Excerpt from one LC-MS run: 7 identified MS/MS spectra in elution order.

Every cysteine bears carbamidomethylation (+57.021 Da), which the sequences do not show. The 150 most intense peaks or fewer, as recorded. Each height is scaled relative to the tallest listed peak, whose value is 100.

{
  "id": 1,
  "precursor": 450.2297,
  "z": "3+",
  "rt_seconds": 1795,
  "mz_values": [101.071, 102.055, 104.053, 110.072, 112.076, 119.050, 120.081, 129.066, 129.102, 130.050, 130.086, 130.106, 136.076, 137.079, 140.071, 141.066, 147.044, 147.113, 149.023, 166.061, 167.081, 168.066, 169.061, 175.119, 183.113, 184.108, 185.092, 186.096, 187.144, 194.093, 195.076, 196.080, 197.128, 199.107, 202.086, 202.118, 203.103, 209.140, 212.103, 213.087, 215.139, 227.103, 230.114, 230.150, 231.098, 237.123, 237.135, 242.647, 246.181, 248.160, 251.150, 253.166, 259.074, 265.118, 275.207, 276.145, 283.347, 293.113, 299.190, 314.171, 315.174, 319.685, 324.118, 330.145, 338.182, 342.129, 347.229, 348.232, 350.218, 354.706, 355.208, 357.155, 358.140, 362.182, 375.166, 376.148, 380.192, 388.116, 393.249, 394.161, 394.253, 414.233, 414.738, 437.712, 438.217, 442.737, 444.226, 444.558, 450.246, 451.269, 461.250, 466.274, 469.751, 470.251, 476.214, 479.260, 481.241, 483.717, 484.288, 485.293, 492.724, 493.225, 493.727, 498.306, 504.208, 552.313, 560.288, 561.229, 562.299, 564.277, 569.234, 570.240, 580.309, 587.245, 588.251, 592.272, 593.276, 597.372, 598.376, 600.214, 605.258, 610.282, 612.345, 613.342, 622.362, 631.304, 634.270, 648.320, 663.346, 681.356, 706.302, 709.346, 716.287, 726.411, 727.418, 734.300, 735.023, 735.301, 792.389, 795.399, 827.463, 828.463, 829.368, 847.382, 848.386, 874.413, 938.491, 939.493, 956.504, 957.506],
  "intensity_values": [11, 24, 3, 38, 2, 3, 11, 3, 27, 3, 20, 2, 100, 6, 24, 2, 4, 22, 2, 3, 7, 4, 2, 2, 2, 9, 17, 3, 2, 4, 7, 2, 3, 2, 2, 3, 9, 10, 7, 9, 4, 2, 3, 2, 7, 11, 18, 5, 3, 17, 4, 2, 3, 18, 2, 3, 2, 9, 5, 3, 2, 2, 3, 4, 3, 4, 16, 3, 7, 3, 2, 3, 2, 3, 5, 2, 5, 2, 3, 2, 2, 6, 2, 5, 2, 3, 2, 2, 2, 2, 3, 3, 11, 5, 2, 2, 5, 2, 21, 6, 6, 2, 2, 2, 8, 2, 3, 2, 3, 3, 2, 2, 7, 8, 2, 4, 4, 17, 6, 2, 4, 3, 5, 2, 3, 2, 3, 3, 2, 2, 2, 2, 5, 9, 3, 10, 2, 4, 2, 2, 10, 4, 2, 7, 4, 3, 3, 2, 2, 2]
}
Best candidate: QTYETEIHVTK
Confidence: confident, 99%
Precursor mass error: +0.2 ppm
Ions assigned:
- 101.071: a1
- 102.055: E immonium
- 110.072: H immonium
- 129.102: y1-18
- 130.086: y1-17
- 130.106: y1-18 13C
- 136.076: Y immonium
- 137.079: Y immonium 13C
- 147.113: y1
- 202.118: a2
- 203.103: int ET-28
- 209.140: int HV-28
- 212.103: b2-18
- 213.087: b2-17
- 230.114: b2
- 230.150: y2-18
- 231.098: int ET
- 237.123: int TY-28
- 237.135: int HV
- 242.647: y4^2
- 248.160: y2
- 251.150: int IH
- 265.118: int TY
- 293.113: int YE
- 299.190: y5^2
- 338.182: int HVT
- 347.229: y3
- 348.232: y3 13C
- 350.218: int IHV
- 354.706: y6-18^2
- 355.208: y6-18^2 13C
- 362.182: int EIH-18
- 375.166: b3-18
- 376.148: b3-17
- 380.192: int EIH
- 394.161: int TYE
- 414.233: y7^2
- 414.738: y7^2 13C
- 444.226: precursor-18^3
- 444.558: precursor-18^3 13C
- 451.269: int IHVT
- 466.274: y4-18
- 469.751: y8-18^2
- 470.251: y8-18^2 13C
- 479.260: int EIHV
- 481.241: int TEIH
- 484.288: y4
- 485.293: y4 13C
- 492.724: b8-18^2
- 493.225: b8-18^2 13C
- 493.727: b8-18^2 13C2
- 504.208: b4-18
- 560.288: y9^2
- 597.372: y5
- 598.376: y5 13C
- 605.258: b5-18
- 726.411: y6
- 727.418: y6 13C
- 734.300: b6-18
- 735.301: b6-18 13C
- 827.463: y7
- 828.463: y7 13C
- 847.382: b7-18
- 848.386: b7-18 13C
- 938.491: y8-18
- 939.493: y8-18 13C
- 956.504: y8
- 957.506: y8 13C

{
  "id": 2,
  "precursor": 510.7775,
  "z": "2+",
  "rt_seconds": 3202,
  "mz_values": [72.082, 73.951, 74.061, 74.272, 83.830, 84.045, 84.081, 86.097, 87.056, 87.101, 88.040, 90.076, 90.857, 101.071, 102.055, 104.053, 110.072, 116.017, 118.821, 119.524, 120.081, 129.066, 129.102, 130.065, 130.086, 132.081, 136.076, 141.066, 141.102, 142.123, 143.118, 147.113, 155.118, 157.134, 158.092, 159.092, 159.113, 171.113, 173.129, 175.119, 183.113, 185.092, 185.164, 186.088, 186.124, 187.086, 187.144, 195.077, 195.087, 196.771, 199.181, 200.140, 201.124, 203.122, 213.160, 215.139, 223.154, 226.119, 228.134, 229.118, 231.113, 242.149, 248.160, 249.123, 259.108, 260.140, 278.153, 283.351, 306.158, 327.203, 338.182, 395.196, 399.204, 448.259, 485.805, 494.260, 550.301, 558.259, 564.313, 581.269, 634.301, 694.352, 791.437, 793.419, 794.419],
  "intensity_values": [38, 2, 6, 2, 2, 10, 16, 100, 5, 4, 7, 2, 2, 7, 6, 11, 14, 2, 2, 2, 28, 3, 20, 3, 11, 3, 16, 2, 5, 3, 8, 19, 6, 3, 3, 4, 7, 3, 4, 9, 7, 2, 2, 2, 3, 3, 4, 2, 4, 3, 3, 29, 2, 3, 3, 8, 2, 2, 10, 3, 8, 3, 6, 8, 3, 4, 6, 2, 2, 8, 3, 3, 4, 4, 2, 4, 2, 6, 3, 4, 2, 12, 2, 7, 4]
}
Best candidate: NLVLNEYR
Confidence: fairly confident, 95%
Precursor mass error: +0.4 ppm
Ions assigned:
- 72.082: V immonium
- 84.045: E-18 immonium
- 86.097: L/I immonium
- 87.056: a1
- 87.101: L/I immonium 13C
- 102.055: E immonium
- 136.076: Y immonium
- 158.092: y1-17
- 175.119: y1
- 185.164: int LV-28
- 200.140: a2
- 213.160: int LV
- 228.134: b2
- 327.203: b3
- 338.182: y2
- 581.269: y4
- 694.352: y5
- 793.419: y6
- 794.419: y6 13C

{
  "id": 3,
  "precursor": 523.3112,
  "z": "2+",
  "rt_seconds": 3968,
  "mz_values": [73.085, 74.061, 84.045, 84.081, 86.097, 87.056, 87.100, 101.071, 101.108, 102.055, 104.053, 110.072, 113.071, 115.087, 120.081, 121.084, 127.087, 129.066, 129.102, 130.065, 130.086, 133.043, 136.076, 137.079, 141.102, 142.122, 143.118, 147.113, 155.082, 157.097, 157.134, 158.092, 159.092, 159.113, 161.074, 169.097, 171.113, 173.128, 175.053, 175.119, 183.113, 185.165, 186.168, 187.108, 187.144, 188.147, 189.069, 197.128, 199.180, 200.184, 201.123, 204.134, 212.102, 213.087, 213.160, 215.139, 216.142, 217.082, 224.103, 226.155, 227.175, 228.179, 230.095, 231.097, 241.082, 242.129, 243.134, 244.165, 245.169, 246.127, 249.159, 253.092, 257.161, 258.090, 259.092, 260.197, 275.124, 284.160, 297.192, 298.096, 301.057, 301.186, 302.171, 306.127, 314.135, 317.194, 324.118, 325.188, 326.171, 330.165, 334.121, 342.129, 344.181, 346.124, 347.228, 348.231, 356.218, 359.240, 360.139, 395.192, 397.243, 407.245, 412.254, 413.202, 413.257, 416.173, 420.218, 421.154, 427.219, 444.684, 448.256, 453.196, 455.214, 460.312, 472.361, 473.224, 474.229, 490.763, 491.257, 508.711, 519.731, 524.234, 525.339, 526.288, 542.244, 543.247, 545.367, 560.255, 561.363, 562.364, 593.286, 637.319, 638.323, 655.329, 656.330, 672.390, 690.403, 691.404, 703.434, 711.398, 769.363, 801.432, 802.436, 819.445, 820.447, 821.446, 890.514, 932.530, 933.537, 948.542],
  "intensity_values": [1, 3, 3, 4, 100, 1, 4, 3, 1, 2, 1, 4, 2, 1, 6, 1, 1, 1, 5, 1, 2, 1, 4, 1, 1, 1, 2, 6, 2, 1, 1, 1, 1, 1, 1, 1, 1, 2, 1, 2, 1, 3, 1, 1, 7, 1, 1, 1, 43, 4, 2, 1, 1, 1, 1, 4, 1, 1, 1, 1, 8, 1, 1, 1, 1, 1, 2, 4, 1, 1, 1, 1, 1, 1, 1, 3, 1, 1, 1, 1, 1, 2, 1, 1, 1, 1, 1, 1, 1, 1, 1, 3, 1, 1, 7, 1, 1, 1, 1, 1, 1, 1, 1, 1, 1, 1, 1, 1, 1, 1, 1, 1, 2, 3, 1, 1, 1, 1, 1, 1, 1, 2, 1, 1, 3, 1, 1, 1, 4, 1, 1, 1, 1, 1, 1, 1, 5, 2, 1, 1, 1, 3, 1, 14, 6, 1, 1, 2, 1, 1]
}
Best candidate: IIEETLSLK
Confidence: confident, 99%
Precursor mass error: +1.1 ppm
Ions assigned:
- 74.061: T immonium
- 84.045: E-18 immonium
- 84.081: K-17 immonium
- 86.097: L/I immonium
- 87.100: L/I immonium 13C
- 101.108: K immonium
- 102.055: E immonium
- 129.102: y1-18
- 130.086: y1-17
- 147.113: y1
- 173.128: int LS-28
- 183.113: int LS-18
- 187.144: int TL-28
- 188.147: int TL-28 13C
- 197.128: int TL-18
- 199.180: a2
- 200.184: a2 13C
- 201.123: int LS
- 213.087: int ET-18
- 215.139: int TL
- 216.142: int TL 13C
- 227.175: b2
- 228.179: b2 13C
- 231.097: int ET
- 241.082: int EE-18
- 243.134: int IE
- 259.092: int EE
- 260.197: y2
- 284.160: int TLS-18
- 302.171: int TLS
- 326.171: int ETL-18
- 342.129: int EET-18
- 344.181: int ETL
- 347.228: y3
- 348.231: y3 13C
- 356.218: b3
- 360.139: int EET
- 460.312: y4
- 473.224: int IEET
- 474.229: int IEET 13C
- 561.363: y5
- 562.364: y5 13C
- 672.390: y6-18
- 690.403: y6
- 691.404: y6 13C
- 801.432: y7-18
- 802.436: y7-18 13C
- 819.445: y7
- 820.447: y7 13C
- 821.446: y7 13C2
- 932.530: y8
- 933.537: y8 13C

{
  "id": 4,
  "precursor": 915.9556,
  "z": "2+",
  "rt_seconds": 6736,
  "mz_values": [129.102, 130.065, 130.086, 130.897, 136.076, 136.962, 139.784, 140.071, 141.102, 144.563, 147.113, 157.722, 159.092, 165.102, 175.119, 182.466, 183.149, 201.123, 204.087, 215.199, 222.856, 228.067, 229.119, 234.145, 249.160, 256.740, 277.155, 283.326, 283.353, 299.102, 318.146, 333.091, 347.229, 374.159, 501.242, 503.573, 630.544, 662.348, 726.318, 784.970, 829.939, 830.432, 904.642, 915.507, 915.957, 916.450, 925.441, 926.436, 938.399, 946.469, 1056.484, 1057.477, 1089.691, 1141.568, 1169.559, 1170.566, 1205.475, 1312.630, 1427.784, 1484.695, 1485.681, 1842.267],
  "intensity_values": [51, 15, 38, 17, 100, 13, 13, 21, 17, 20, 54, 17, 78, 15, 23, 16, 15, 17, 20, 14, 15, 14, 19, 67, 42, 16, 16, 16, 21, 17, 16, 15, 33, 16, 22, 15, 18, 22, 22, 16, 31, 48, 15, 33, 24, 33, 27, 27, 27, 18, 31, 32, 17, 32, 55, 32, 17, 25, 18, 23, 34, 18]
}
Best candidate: GDARPAEIDMIWELSK
Confidence: fairly confident, 90%
Precursor mass error: -0.8 ppm
Ions assigned:
- 129.102: y1-18
- 130.086: y1-17
- 147.113: y1
- 159.092: W immonium
- 234.145: y2
- 347.229: y3
- 662.348: y5
- 829.939: y14^2
- 915.957: precursor^2
- 925.441: b9
- 1056.484: b10
- 1141.568: a11
- 1169.559: b11
- 1170.566: b11 13C
- 1484.695: b13

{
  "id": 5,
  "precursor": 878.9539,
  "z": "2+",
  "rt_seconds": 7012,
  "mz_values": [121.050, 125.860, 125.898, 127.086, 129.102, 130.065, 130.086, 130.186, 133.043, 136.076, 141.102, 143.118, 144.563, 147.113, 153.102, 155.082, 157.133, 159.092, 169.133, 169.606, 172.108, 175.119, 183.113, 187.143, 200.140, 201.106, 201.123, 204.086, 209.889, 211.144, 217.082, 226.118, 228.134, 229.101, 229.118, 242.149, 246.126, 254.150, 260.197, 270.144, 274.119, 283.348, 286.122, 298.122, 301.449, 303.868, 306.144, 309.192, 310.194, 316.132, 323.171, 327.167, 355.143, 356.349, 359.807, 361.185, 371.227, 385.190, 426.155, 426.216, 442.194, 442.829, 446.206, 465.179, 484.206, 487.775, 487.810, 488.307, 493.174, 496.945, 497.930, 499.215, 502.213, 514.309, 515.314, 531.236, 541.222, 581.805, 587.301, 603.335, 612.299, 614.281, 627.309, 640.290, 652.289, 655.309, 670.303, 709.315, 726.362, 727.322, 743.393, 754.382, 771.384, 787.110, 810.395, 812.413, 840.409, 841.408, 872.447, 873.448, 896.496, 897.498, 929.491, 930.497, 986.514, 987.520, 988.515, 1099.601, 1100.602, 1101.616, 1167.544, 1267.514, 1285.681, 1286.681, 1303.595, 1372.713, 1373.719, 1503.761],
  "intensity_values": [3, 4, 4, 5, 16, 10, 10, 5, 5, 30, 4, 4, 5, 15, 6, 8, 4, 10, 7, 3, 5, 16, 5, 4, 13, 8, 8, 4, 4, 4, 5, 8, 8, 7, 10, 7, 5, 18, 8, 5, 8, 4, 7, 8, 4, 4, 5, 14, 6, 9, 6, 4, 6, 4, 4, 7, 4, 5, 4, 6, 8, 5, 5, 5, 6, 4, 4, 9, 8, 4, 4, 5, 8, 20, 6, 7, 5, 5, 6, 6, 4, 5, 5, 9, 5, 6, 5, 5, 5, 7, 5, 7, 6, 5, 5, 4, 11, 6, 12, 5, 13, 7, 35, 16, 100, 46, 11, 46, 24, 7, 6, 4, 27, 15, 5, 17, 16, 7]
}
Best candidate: VGPMSWLGPQTDEVIK
Confidence: confident, 99%
Precursor mass error: +3.8 ppm
Ions assigned:
- 129.102: a2
- 130.086: y1-17
- 147.113: y1
- 159.092: W immonium
- 254.150: b3
- 260.197: y2
- 286.122: int GPM
- 298.122: int PMS-18
- 316.132: int PMS
- 327.167: int PQT
- 385.190: b4
- 442.194: int PQTD
- 488.307: y4
- 502.213: int PMSW
- 603.335: y5
- 640.290: b6-18
- 670.303: int PQTDEV
- 743.393: a7
- 771.384: b7
- 810.395: b8-18
- 929.491: y8
- 930.497: y8 13C
- 986.514: y9
- 987.520: y9 13C
- 988.515: y9 13C2
- 1099.601: y10
- 1100.602: y10 13C
- 1285.681: y11
- 1286.681: y11 13C
- 1372.713: y12
- 1373.719: y12 13C
- 1503.761: y13

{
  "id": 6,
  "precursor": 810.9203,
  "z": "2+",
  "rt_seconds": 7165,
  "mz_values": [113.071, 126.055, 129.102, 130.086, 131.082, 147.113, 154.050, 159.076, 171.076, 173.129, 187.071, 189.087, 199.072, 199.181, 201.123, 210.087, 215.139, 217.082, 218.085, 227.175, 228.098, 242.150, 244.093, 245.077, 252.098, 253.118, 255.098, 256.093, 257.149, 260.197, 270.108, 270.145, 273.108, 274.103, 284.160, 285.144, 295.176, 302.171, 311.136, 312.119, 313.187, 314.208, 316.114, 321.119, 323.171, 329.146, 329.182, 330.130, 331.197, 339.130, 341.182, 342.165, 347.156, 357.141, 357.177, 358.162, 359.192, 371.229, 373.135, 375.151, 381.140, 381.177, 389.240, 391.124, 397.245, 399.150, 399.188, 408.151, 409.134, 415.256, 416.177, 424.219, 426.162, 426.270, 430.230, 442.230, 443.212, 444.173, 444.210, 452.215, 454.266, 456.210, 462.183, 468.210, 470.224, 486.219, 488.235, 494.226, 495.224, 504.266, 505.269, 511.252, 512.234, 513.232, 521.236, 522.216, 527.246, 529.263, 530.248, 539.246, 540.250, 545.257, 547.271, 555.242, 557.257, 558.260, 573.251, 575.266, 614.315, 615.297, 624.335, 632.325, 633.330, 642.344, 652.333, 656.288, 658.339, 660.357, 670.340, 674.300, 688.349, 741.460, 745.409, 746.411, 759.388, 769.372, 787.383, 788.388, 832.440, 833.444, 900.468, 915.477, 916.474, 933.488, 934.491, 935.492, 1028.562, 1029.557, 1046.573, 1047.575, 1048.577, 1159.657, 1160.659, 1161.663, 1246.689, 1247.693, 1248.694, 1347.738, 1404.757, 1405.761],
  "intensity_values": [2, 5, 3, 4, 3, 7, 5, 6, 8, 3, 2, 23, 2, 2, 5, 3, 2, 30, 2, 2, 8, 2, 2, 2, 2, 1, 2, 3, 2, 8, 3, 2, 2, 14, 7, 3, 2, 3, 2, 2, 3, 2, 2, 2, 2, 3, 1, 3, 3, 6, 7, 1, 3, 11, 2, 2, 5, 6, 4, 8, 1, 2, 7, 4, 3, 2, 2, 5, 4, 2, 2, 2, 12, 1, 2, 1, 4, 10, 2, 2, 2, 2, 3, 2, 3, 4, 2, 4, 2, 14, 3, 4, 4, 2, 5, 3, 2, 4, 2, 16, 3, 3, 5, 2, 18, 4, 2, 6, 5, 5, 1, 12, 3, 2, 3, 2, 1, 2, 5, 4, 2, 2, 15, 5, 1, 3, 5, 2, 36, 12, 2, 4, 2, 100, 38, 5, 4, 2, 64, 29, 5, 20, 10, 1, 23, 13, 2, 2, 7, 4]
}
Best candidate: SEGTSLITSLQDELK
Confidence: confident, 99%
Precursor mass error: +0.4 ppm
Ions assigned:
- 129.102: y1-18
- 130.086: y1-17
- 131.082: int GT-28
- 147.113: y1
- 159.076: int GT
- 173.129: int SL-28
- 187.071: int EG
- 189.087: a2
- 199.072: b2-18
- 199.181: int LI-28
- 201.123: int SL
- 215.139: int IT
- 217.082: b2
- 218.085: b2 13C
- 227.175: int LI
- 242.150: int LQ
- 244.093: int QD
- 245.077: int DE
- 256.093: b3-18
- 260.197: y2
- 274.103: b3
- 284.160: int TSL-18
- 302.171: int TSL
- 314.208: int SLI
- 329.182: int SLQ
- 347.156: a4
- 357.141: b4-18
- 357.177: int LQD
- 358.162: int DEL
- 359.192: int GTSL
- 371.229: y3-18
- 373.135: int QDE
- 375.151: b4
- 389.240: y3
- 415.256: int TSLI
- 430.230: int TSLQ
- 444.173: b5-18
- 444.210: int SLQD
- 462.183: b5
- 486.219: int LQDE
- 504.266: y4
- 505.269: y4 13C
- 547.271: a6
- 557.257: b6-18
- 558.260: b6-18 13C
- 575.266: b6
- 614.315: y5-18
- 615.297: y5-17
- 632.325: y5
- 633.330: y5 13C
- 660.357: a7
- 670.340: b7-18
- 688.349: b7
- 745.409: y6
- 746.411: y6 13C
- 832.440: y7
- 833.444: y7 13C
- 915.477: y8-18
- 916.474: y8-18 13C
- 933.488: y8
- 934.491: y8 13C
- 935.492: y8 13C2
- 1028.562: y9-18
- 1029.557: y9-18 13C
- 1046.573: y9
- 1047.575: y9 13C
- 1048.577: y9 13C2
- 1159.657: y10
- 1160.659: y10 13C
- 1161.663: y10 13C2
- 1246.689: y11
- 1247.693: y11 13C
- 1248.694: y11 13C2
- 1347.738: y12
- 1404.757: y13
- 1405.761: y13 13C

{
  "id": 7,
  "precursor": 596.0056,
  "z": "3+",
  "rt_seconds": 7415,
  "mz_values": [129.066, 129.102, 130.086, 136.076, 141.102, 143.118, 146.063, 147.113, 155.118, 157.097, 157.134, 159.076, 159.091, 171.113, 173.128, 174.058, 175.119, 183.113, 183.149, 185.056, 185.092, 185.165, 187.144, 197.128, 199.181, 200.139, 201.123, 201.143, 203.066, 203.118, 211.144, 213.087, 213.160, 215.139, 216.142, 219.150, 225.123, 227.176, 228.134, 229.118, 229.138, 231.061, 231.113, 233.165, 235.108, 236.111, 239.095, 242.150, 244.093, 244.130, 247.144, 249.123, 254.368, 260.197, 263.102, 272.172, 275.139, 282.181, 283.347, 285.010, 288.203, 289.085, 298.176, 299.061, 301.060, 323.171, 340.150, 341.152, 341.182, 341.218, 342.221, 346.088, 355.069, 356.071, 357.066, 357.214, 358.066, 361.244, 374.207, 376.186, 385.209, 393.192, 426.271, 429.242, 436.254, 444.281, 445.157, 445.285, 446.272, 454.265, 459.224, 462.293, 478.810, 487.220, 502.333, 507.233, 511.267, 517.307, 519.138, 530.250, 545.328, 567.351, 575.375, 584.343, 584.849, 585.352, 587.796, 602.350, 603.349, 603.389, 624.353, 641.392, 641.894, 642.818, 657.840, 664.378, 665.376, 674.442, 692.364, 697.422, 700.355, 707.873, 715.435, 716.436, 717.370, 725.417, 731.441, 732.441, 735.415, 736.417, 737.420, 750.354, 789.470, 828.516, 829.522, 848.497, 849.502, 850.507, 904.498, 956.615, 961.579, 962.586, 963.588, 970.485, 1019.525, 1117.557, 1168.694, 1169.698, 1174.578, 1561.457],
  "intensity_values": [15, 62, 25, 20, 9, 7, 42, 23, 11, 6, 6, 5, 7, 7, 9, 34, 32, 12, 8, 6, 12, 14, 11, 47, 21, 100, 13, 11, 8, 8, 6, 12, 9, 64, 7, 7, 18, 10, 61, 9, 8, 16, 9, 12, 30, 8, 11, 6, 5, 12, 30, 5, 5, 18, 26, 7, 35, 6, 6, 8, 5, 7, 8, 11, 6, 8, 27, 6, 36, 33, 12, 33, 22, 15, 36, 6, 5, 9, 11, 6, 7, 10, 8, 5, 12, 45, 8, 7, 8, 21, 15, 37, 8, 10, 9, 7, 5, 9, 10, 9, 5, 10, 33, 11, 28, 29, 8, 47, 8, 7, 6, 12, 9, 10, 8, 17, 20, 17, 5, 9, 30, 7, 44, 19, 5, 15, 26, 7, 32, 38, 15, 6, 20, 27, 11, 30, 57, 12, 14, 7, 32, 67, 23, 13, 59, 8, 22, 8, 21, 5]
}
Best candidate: EIDFLPDKLLGTPSLK
Confidence: confident, 99%
Precursor mass error: +1.4 ppm
Ions assigned:
- 129.102: y1-18
- 130.086: y1-17
- 147.113: y1
- 215.139: a2
- 216.142: a2 13C
- 225.123: b2-18
- 260.197: y2
- 298.176: int PSL
- 340.150: b3-18
- 341.152: b3-18 13C
- 341.182: int PDK
- 357.214: int DKL
- 376.186: int IDF
- 426.271: y4-18
- 444.281: y4
- 445.285: y4 13C
- 454.265: int LPDK
- 478.810: y9^2
- 487.220: b4-18
- 545.328: y5
- 567.351: int PDKLL
- 584.343: y6-18
- 584.849: y11^2
- 585.352: y11^2 13C
- 602.350: y6
- 603.349: y6 13C
- 641.392: y12^2
- 641.894: y12^2 13C
- 697.422: y7-18
- 715.435: y7
- 716.436: y7 13C
- 828.516: y8
- 829.522: y8 13C
- 956.615: y9
- 1168.694: y11
- 1169.698: y11 13C
Another precursor seems to contribute: NIILAFAGTLR (2+), giving y1 175.119, b2 228.134, y2 288.203, b3 341.218, y4 446.272, y5 517.307, y6 664.378, y7 735.415, y8 848.497, y9 961.579

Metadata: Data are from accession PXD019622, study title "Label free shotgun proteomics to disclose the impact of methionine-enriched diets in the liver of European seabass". Species of origin: Dicentrarchus labrax. Sample details: material: liver; time: 85 days of feeding. Enzyme: trypsin. Instrument | Q Exactive.